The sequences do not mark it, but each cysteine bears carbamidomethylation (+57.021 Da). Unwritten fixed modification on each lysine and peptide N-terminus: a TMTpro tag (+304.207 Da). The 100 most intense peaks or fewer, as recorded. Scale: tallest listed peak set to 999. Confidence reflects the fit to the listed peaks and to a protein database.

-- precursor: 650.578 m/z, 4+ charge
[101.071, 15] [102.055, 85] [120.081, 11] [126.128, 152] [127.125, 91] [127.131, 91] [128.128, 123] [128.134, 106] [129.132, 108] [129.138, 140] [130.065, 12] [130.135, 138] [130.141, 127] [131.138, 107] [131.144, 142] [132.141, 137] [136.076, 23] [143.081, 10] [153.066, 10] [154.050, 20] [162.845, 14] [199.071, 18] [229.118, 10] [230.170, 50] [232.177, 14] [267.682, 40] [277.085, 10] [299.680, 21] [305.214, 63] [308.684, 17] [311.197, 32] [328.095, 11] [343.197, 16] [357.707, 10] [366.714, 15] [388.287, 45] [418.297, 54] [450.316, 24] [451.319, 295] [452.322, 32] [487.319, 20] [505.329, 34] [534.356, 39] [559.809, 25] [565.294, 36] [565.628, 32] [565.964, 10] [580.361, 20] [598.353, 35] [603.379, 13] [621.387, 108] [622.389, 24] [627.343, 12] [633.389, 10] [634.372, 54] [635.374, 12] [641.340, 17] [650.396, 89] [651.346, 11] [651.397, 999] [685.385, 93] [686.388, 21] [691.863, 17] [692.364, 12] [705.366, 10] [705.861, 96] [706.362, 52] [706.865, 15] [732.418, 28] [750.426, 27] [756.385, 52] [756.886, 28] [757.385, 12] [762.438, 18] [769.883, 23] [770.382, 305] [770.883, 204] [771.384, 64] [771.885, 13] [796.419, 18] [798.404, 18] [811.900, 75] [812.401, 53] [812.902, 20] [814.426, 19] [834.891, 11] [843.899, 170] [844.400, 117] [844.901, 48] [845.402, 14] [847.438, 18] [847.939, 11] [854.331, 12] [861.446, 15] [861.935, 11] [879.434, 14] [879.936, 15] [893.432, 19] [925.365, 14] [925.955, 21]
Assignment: LSEQAERYEEM(ox)VESM(ox)K - 99%
Modifications: oxidation on M11 and oxidation on M15
Calculated mass: 2598.2803 Da
Bond coverage: 12 of 15
Ions assigned:
* 101.071 = imm Q
* 102.055 = imm E
* 126.128 = reporter
* 127.125 = reporter
* 127.131 = reporter
* 128.128 = reporter
* 128.134 = reporter
* 129.132 = reporter
* 129.138 = reporter
* 130.135 = reporter
* 130.141 = reporter
* 131.138 = reporter
* 131.144 = reporter
* 132.141 = reporter
* 136.076 = imm Y
* 229.118 = int. VE
* 267.682 = y2-CH4SO(2+)
* 277.085 = int. EM(ox)
* 299.680 = y2(2+)
* 305.214 = tag ion
* 311.197 = y3-CH4SO(2+)
* 343.197 = y3(2+)
* 418.297 = b1
* 451.319 = y1
* 452.322 = y1+i
* 487.319 = b2-H2O
* 505.329 = b2
* 534.356 = y2-CH4SO
* 559.809 = b7(2+)
* 598.353 = y2
* 621.387 = y3-CH4SO
* 622.389 = y3-CH4SO+i
* 634.372 = b3
* 635.374 = b3+i
* 641.340 = b8(2+)
* 685.385 = y3
* 686.388 = y3+i
* 705.861 = b9(2+)
* 706.362 = b9(2+)+i
* 706.865 = b9(2+)+2i
* 750.426 = y4-CH4SO
* 770.382 = b10(2+)
* 770.883 = b10(2+)+i
* 771.384 = b10(2+)+2i
* 771.885 = b10(2+)+3i
* 796.419 = y4-H2O
* 814.426 = y4
* 834.891 = b11-H2O(2+)
* 843.899 = b11(2+)
* 844.400 = b11(2+)+i
* 844.901 = b11(2+)+2i
* 845.402 = b11(2+)+3i
* 893.432 = b12(2+)

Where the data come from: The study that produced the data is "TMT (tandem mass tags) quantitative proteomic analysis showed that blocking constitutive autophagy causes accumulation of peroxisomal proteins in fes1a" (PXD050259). The sample was sourced from Arabidopsis thaliana. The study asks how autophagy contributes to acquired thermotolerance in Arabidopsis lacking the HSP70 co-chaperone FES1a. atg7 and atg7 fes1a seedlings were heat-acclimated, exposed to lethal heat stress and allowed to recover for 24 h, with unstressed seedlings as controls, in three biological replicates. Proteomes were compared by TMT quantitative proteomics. Recorded for this sample: material: seedlings; medium: MS solid medium. The sample was digested using trypsin. Instrument: Q Exactive HF; fragmentation: HCD.